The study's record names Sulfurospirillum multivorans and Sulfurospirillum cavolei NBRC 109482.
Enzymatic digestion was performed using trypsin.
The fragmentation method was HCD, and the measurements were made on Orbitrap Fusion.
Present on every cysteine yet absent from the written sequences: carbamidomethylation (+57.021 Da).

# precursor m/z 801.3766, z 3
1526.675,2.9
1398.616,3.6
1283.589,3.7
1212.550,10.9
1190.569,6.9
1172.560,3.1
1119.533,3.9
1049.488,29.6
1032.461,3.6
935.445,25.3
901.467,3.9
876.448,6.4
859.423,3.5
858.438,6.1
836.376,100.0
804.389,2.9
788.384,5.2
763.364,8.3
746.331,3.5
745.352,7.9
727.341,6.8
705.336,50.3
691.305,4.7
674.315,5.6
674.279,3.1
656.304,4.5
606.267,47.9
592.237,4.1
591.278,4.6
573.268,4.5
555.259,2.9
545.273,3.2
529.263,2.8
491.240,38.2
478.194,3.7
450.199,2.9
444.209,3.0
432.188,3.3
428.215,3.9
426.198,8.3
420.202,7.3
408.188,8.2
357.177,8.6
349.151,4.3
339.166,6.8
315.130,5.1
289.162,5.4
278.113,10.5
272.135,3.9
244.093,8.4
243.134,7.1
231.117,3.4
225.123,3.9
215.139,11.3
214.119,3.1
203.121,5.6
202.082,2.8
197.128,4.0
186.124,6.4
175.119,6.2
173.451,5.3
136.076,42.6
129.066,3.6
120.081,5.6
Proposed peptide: ELNSFTALGADAYNVMVDAMNR (confidence 0.99)
Monoisotopic mass: 2401.1042 Da | Error: +1.6 ppm | Intensity explained: 88%
What each peak is:
175.119	y1
289.162	y2
420.202	y3
491.240	y4
606.267	y5
705.336	y6
836.376	y7
935.445	y8
1049.488	y9
1212.550	y10
1283.589	y11
1398.616	y12
1526.675	y14
243.134	b2
357.177	b3
444.209	b4
591.278	b5
763.364	b7
876.448	b8
1119.533	b11
1190.569	b12
272.135	y2-NH3
1032.461	y9-NH3
225.123	b2-H2O
339.166	b3-H2O
426.198	b4-H2O
573.268	b5-H2O
674.315	b6-H2O
745.352	b7-H2O
746.331	b7-NH3
858.438	b8-H2O
859.423	b8-NH3
1172.560	b12-H2O
215.139	a2
129.066	internal-GA
186.124	internal-NV-CO
202.082	internal-NS
203.121	internal-VM-CO
214.119	internal-NV
231.117	internal-VM
244.093	internal-GAD
278.113	internal-YN
315.130	internal-GADA
349.151	internal-NSF
450.199	internal-NSFT
120.081	imm. F
136.076	imm. Y